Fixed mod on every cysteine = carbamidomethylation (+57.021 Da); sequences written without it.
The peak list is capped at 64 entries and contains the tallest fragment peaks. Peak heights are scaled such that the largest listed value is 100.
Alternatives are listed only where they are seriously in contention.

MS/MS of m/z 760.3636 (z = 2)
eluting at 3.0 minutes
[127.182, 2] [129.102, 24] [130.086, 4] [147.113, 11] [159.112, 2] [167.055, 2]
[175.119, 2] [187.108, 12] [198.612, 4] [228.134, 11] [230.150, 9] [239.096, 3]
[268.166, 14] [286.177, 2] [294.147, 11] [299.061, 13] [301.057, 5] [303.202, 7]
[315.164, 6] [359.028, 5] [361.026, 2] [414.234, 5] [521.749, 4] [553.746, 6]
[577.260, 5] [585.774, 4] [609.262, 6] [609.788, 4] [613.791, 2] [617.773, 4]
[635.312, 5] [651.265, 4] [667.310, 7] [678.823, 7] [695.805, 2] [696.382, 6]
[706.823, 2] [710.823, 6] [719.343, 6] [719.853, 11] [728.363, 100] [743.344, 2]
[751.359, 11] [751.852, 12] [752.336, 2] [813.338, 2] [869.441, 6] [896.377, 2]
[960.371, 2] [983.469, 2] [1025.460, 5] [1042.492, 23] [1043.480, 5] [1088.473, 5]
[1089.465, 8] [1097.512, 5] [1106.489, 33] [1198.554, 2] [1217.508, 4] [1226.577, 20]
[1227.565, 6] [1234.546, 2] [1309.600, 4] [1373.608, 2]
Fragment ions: 147.113 -> y1, 294.147 -> y2, 1106.489 -> y9, 553.746 -> y9^2, 1234.546 -> y10, 617.773 -> y10^2, 667.310 -> y11^2, 710.823 -> y12^2, 187.108 -> b2, 286.177 -> b3, 414.234 -> b4, 869.441 -> b8, 1226.577 -> b11, 613.791 -> b11^2, 1373.608 -> b12, 129.102 -> y1-18, 130.086 -> y1-17, 230.150 -> y2-64, 1042.492 -> y9-64, 1088.473 -> y9-18, 1089.465 -> y9-17, 521.749 -> y9-64^2, 1217.508 -> y10-17, 585.774 -> y10-64^2, 609.262 -> y10-17^2, 635.312 -> y11-64^2, 678.823 -> y12-64^2, 268.166 -> b3-18, 159.112 -> a2, 728.363 -> p-64^2, 751.359 -> p-18^2, 751.852 -> p-17^2, 315.164 -> int(SVQ)
Matches:
* VSVQPSRDNNEM[Oxidation]K	very high
Modified residues: oxidation on M12
Monoisotopic mass: 1518.7097 Da
Cleavages seen: 7 of 12
From protein: DAZ-associated protein 1 (dazap1, A0A2B4S5S3)
Location: 99-111
Measured neutral mass: 1518.713 Da
Cleavage: one end was not made by the enzyme
Stretches of unproven order: P5-D8, N9-E11

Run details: Digestion: trypsin. Precursors were fragmented using HCD.